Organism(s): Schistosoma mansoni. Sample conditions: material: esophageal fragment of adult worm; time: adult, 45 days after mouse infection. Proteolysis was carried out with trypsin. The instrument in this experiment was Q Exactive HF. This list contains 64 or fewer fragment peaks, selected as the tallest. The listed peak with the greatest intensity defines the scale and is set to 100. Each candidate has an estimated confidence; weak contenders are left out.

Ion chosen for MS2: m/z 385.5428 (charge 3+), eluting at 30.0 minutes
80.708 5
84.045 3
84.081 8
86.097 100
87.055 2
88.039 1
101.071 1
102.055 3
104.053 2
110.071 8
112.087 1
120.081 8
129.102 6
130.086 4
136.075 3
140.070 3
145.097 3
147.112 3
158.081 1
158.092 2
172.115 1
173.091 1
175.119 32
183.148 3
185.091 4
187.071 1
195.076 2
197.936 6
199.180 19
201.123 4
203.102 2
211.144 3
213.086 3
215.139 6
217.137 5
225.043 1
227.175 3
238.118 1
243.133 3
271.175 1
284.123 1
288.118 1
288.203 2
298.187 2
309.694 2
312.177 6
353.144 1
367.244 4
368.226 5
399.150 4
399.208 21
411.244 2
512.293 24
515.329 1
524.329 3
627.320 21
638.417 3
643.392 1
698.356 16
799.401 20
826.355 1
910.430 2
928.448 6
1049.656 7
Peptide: IIETADLSHR (confidence 99%)
Modified residues: none
Molecular formula: C49H83N15O17
Monoisotopic mass: 1153.6091 Da
Error: -2.2 ppm
Protein match: Putative laminin gamma-1 chain (A0A3Q0KS26)
Position in protein: 1420-1429
Organism: Schistosoma mansoni
Fragment matches: 175.119: y1, 312.177: y2, 399.208: y3, 512.293: y4, 627.320: y5, 698.356: y6, 799.401: y7, 928.448: y8, 227.175: b2, 158.092: y1-NH3, 910.430: y8-H2O, 199.180: a2, 145.097: TA-CO internal, 173.091: TA internal, 187.071: AD internal, 201.123: LS internal, 215.139: IE-CO internal, 243.133: IE internal, 288.118: TAD internal, 84.045: Imm-E-H2O, 86.097: Imm-L/I, 88.039: Imm-D, 102.055: Imm-E, 110.071: Imm-H, 112.087: Imm-R-NH3